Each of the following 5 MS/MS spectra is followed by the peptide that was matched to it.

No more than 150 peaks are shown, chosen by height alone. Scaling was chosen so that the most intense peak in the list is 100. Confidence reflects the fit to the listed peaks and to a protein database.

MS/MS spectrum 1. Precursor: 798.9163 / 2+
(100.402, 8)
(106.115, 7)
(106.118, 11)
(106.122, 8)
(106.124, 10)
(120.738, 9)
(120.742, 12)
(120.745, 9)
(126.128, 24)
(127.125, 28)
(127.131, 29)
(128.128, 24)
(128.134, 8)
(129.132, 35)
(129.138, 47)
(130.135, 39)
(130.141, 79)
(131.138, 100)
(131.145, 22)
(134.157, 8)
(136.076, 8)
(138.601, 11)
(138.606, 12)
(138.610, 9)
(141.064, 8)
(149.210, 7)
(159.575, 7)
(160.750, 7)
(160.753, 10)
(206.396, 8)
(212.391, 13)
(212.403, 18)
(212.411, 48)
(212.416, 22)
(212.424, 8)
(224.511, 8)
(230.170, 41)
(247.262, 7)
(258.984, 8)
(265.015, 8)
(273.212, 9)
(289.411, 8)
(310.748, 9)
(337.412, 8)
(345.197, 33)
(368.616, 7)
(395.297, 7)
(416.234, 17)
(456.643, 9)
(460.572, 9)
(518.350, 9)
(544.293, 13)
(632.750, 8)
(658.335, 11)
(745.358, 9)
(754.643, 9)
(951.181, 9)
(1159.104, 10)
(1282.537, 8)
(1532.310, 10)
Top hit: [TMT6plex]-DAQNYEEAAK[TMT6plex] [98%]
PTMs: a TMT 6/10/11-plex tag on the N-terminus and a TMT 6/10/11-plex tag on K10 | Calculated monoisotopic mass: 1595.8197 Da | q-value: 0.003
Assignments:
  126.128 tag reporter
  127.125 tag reporter
  127.131 tag reporter
  128.128 tag reporter
  128.134 tag reporter
  129.132 tag reporter
  129.138 tag reporter
  130.135 tag reporter
  130.141 tag reporter
  131.138 tag reporter
  131.145 tag reporter
  136.076 Imm-Y
  230.170 intact tag
  345.197 b1
  416.234 b2
  518.350 y3
  544.293 b3
  658.335 b4

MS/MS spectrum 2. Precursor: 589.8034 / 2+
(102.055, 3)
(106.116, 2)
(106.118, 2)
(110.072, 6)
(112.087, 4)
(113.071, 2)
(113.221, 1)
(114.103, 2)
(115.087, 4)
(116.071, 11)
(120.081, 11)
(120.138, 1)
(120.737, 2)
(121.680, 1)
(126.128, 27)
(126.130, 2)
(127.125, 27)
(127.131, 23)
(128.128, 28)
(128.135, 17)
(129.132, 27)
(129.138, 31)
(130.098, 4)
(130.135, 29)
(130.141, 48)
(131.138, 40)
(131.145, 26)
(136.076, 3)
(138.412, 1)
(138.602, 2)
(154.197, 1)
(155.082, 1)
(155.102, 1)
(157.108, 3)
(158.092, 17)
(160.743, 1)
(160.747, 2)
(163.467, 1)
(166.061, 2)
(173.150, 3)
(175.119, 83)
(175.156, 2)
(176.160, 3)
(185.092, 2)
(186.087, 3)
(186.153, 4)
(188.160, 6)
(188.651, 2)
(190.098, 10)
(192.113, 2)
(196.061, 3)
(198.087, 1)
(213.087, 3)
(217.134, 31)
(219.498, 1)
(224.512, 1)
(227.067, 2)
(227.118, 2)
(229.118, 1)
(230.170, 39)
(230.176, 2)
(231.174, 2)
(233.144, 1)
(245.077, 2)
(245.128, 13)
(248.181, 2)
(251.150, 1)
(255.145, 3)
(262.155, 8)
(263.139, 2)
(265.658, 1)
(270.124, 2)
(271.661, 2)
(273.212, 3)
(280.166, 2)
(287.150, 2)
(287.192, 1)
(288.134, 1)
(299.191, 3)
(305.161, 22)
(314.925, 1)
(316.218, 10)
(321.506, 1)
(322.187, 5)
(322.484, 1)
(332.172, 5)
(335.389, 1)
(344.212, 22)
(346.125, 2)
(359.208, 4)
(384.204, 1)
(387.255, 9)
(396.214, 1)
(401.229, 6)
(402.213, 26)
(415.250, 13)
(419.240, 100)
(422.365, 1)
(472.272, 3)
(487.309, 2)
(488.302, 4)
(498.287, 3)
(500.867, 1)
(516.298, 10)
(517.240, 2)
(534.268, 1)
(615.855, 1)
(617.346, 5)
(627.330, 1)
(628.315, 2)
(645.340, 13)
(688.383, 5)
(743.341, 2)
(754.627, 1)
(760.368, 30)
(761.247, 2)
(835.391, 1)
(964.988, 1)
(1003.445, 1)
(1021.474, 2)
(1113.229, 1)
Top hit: [TMT6plex]-NATEDPFR [99%]
PTMs: a TMT 6/10/11-plex tag on the N-terminus | Calculated monoisotopic mass: 1177.5930 Da | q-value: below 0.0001
Assignments:
  102.055 Imm-E
  112.087 Imm-R-17
  120.081 Imm-F
  126.128 tag reporter
  126.130 tag reporter
  127.125 tag reporter
  127.131 tag reporter
  128.128 tag reporter
  128.135 tag reporter
  129.132 tag reporter
  129.138 tag reporter
  130.135 tag reporter
  130.141 tag reporter
  131.138 tag reporter
  131.145 tag reporter
  157.108 y1-18
  158.092 y1-17
  175.119 y1
  185.092 internal DP-28
  213.087 internal DP
  217.134 internal PF-28
  227.067 internal ED-18
  230.170 intact tag
  231.174 intact tag M+1
  245.077 internal ED
  245.128 internal PF
  305.161 y2-17
  316.218 a1
  322.187 y2
  344.212 b1
  346.125 internal TED
  387.255 a2
  401.229 y3-18
  402.213 y3-17
  415.250 b2
  419.240 y3
  488.302 a3
  498.287 b3-18
  516.298 b3
  517.240 y4-17
  534.268 y4
  617.346 a4
  627.330 b4-18
  628.315 b4-17
  645.340 b4
  743.341 b5-17
  760.368 b5
  835.391 y7

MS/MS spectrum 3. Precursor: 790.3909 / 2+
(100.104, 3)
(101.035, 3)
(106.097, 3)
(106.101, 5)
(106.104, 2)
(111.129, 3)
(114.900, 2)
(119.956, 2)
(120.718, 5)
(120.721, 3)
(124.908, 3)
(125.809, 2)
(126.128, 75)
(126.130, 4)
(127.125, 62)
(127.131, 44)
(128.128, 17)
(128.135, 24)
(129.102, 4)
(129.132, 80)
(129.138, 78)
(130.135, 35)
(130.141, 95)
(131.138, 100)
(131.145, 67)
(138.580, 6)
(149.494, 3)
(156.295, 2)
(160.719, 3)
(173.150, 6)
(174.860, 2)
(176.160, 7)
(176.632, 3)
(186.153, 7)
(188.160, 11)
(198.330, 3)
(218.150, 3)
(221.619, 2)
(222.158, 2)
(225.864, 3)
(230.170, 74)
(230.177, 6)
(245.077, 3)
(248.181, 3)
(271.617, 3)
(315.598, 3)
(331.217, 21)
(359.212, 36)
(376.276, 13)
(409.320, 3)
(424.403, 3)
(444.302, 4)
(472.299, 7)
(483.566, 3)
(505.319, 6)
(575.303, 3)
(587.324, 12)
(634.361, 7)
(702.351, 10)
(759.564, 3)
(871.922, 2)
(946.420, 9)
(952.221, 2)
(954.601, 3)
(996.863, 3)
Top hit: [TMT6plex]-EIDDEDEEK[TMT6plex] [99%]
PTMs: a TMT 6/10/11-plex tag on the N-terminus and a TMT 6/10/11-plex tag on K9 | Calculated monoisotopic mass: 1578.7667 Da | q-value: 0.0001
Assignments:
  126.128 tag reporter
  126.130 tag reporter
  127.125 tag reporter
  127.131 tag reporter
  128.128 tag reporter
  128.135 tag reporter
  129.132 tag reporter
  129.138 tag reporter
  130.135 tag reporter
  130.141 tag reporter
  131.138 tag reporter
  131.145 tag reporter
  230.170 intact tag
  331.217 a1
  359.212 b1
  376.276 y1
  444.302 a2
  472.299 b2
  505.319 y2
  587.324 b3
  634.361 y3
  702.351 b4
  946.420 b6

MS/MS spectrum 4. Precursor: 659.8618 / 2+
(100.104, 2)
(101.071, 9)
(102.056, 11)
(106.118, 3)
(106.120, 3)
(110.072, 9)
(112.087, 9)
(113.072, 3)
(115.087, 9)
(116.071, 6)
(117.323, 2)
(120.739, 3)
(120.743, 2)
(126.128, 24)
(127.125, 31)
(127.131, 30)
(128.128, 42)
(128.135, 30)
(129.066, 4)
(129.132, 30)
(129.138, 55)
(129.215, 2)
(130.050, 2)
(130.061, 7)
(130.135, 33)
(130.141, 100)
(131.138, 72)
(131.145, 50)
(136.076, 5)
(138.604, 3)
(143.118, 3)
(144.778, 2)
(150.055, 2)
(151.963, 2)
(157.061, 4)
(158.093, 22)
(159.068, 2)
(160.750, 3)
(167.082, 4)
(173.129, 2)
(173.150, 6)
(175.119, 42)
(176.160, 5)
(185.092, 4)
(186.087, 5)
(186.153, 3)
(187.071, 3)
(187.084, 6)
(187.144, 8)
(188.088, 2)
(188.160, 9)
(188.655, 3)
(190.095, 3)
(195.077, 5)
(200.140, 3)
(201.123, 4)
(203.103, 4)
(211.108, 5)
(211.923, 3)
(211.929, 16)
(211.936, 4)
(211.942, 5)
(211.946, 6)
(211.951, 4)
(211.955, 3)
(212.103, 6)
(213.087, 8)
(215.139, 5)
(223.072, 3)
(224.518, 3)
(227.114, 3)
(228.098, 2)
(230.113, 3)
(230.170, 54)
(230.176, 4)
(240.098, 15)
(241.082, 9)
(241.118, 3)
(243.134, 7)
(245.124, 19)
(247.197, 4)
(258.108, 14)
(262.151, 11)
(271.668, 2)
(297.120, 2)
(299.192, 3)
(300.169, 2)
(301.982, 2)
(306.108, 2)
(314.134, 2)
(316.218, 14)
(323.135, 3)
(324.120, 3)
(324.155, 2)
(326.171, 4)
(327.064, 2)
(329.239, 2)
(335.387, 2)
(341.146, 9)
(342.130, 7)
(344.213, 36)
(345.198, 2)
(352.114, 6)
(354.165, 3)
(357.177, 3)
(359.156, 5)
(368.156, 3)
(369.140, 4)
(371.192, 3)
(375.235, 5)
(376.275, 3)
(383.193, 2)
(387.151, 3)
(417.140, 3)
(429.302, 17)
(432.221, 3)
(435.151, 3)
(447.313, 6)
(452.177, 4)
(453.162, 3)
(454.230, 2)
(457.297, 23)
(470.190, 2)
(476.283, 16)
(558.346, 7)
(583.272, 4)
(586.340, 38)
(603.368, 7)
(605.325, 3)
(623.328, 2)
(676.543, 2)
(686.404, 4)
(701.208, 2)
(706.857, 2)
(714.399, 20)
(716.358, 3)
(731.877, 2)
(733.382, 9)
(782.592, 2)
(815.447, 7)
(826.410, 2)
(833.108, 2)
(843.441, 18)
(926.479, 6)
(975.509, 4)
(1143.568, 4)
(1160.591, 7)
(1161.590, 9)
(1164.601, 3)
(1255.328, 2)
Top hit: [TMT6plex]-NLEQETLSR [99%]
PTMs: a TMT 6/10/11-plex tag on the N-terminus | Calculated monoisotopic mass: 1317.7091 Da | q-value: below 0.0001
Assignments:
  101.071 Imm-Q
  102.056 Imm-E
  112.087 Imm-R-17
  126.128 tag reporter
  127.125 tag reporter
  127.131 tag reporter
  128.128 tag reporter
  128.135 tag reporter
  129.132 tag reporter
  129.138 tag reporter
  130.135 tag reporter
  130.141 tag reporter
  131.138 tag reporter
  131.145 tag reporter
  158.093 y1-17
  173.129 internal LS-28
  175.119 y1
  187.144 internal TL-28
  201.123 internal LS
  215.139 internal TL
  230.113 internal EQ-28
  230.170 intact tag
  240.098 internal EQ-18
  243.134 internal LE
  245.124 y2-17
  258.108 internal EQ
  262.151 y2
  316.218 a1
  341.146 internal QET-18
  344.213 b1
  359.156 internal QET
  369.140 internal EQE-18
  371.192 internal LEQ
  375.235 y3
  387.151 internal EQE
  429.302 a2
  457.297 b2
  476.283 y4
  558.346 a3
  586.340 b3
  605.325 y5
  686.404 a4
  714.399 b4
  716.358 y6-17
  733.382 y6
  815.447 a5
  826.410 b5-17
  843.441 b5
  926.479 b6-18
  975.509 y8

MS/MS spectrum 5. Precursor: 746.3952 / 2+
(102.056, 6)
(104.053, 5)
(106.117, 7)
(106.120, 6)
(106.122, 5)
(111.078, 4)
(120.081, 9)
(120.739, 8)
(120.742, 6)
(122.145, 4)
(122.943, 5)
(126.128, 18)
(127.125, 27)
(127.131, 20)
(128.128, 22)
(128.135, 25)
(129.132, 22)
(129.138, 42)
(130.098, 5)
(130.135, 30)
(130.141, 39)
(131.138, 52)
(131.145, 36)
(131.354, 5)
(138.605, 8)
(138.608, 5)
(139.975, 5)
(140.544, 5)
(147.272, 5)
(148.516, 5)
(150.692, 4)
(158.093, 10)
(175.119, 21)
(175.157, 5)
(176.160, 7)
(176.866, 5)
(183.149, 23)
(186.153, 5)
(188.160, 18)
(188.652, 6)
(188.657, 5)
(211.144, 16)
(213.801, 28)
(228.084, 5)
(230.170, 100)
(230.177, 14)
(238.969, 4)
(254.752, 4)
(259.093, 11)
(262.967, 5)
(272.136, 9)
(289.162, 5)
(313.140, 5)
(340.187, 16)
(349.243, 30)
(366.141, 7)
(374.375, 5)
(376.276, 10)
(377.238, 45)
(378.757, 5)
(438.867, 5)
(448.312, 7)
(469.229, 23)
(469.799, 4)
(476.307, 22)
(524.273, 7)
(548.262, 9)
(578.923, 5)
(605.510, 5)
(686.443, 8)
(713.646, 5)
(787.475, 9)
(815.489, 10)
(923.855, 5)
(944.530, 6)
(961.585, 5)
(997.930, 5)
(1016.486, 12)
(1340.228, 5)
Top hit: [TMT6plex]-FVPLEEMQNR [99%]
PTMs: a TMT 6/10/11-plex tag on the N-terminus | Calculated monoisotopic mass: 1490.7754 Da | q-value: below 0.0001
Assignments:
  102.056 Imm-E
  104.053 Imm-M
  120.081 Imm-F
  126.128 tag reporter
  127.125 tag reporter
  127.131 tag reporter
  128.128 tag reporter
  128.135 tag reporter
  129.132 tag reporter
  129.138 tag reporter
  130.135 tag reporter
  130.141 tag reporter
  131.138 tag reporter
  131.145 tag reporter
  158.093 y1-17
  175.119 y1
  230.170 intact tag
  272.136 y2-17
  289.162 y2
  340.187 internal PLE
  349.243 a1
  377.238 b1
  448.312 a2
  469.229 internal PLEE
  476.307 b2
  548.262 y4
  686.443 b4
  815.489 b5
  944.530 b6
  1016.486 y8

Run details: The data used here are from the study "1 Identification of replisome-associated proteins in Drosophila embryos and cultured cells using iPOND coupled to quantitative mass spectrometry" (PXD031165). The sample was taken from Drosophila melanogaster. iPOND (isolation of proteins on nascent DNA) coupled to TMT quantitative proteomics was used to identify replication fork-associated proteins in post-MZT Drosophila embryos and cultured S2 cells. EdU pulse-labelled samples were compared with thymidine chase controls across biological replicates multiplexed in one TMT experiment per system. EdU pulse (about 10 min) or thymidine chase (30 min), formaldehyde fixation, click biotinylation, streptavidin capture; trypsin digestion, TMT10plex labelling, MudPIT LC-MS/MS on Exploris 480 (embryos) or Q Exactive HF (S2 cells), Proteome Discoverer search results. Conditions of this sample: material: whole embryos; time: 3-5 h after egg laying (post-MZT); extract: iPOND streptavidin pull-down of EdU-labelled nascent chromatin; multiplexed conditions: EdU pulse and thymidine chase replicates. The digesting enzyme was trypsin. How were the ions fragmented? By HCD.